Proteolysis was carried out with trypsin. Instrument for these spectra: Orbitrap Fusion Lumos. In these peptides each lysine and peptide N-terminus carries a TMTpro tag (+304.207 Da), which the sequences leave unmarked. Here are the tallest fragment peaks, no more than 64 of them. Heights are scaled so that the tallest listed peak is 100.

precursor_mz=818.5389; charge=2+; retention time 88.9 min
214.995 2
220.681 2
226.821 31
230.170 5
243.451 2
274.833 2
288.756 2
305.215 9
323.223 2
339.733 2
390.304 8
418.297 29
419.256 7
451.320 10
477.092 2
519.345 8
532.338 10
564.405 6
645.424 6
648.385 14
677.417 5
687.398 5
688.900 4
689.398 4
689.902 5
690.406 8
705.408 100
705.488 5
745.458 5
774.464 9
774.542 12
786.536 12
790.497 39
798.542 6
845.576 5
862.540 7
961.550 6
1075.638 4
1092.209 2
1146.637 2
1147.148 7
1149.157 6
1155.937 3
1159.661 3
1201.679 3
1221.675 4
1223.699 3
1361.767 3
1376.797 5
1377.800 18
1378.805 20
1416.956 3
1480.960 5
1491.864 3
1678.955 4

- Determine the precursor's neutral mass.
  1635.063 Da = 2 × (m/z − 1.00728).

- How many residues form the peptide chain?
  Length: 9 residues.

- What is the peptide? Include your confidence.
  LM[Oxidation]LLAPIIK
Assignment confidence: 98%
Alternative assignments: none in contention

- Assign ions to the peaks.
  305.215 cleaved tag
390.304 a1
418.297 b1
451.320 y1
564.405 y2
774.542 y4
786.536 parent-CH4SO++
798.542 b5-CH4SO
845.576 y5
862.540 b5

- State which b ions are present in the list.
  b1 and b5.

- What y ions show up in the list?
  y1, y2, y4 and y5.